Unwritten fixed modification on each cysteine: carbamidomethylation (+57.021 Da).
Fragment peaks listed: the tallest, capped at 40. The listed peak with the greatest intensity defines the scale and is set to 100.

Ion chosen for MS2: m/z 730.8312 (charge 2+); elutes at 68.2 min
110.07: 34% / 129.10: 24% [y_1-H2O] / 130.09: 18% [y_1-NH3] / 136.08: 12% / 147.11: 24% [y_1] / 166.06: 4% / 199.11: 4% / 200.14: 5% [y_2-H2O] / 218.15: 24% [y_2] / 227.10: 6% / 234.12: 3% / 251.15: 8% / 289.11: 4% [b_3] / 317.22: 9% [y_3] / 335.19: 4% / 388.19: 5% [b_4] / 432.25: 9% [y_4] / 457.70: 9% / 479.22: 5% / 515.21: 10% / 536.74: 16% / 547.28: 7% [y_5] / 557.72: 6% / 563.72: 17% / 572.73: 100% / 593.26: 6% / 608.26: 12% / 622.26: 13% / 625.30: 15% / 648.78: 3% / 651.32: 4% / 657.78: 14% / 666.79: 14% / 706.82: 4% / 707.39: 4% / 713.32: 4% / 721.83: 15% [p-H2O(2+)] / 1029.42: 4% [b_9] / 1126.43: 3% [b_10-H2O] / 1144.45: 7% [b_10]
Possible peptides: {"SSNVLLFDDDVAK with a calcium ion in place of two protons (+37.947 Da); the site is not settled": "very likely, 90%"}

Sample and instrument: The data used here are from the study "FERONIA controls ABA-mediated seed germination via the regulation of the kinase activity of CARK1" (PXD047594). The biological source of the sample is Arabidopsis thaliana. The study asks how the receptor-like kinase FERONIA controls ABA-mediated seed germination through the cytoplasmic kinase CARK1. The single deposited run is an LC-MS/MS analysis of CARK1 protein pulled down by immunoprecipitation, used to map the residues that FER phosphorylates. The sample: material: immunoprecipitated protein; extract: immunoprecipitation, tryptic digest. Digestion: trypsin. For these measurements the instrument was Q Exactive HF and fragmentation was done by HCD.